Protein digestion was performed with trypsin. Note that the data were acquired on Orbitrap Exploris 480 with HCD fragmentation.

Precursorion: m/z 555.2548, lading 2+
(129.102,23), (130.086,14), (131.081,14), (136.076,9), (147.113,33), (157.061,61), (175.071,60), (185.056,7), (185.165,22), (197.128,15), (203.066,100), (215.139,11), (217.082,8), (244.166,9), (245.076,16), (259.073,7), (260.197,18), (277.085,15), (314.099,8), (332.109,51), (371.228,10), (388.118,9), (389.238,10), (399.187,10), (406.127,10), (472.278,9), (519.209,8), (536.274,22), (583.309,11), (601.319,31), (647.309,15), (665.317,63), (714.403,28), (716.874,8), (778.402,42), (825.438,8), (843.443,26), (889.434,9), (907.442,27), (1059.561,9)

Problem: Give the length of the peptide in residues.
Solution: A total of 9 residues.

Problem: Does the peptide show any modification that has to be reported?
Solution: Yes, this peptide carries oxidation on M6.

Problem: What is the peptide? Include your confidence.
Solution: SDEIEM(+15.99)ELK
Estimated confidence: 99%
Other possibilities: nothing close

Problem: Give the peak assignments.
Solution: 129.102 (y1-H2O); 130.086 (y1-NH3); 147.113 (y1); 175.071 (a2); 185.056 (b2-H2O); 203.066 (b2); 217.082 (internal DE-CO); 245.076 (internal DE); 259.073 (internal EM(+15.99)-H2O); 260.197 (y2); 277.085 (internal EM(+15.99)); 314.099 (b3-H2O); 332.109 (b3); 371.228 (y3-H2O); 388.118 (internal EM(+15.99)E-H2O); 389.238 (y3); 406.127 (internal EM(+15.99)E); 472.278 (y4-CH4SO); 519.209 (internal EIEM(+15.99)); 536.274 (y4); 601.319 (y5-CH4SO); 647.309 (y5-H2O); 665.317 (y5); 714.403 (y6-CH4SO); 778.402 (y6); 843.443 (y7-CH4SO); 889.434 (y7-H2O); 907.442 (y7)

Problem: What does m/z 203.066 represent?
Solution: m/z 203.066 is assigned as b2, that is, the first 2 residues (SD), charge 1+.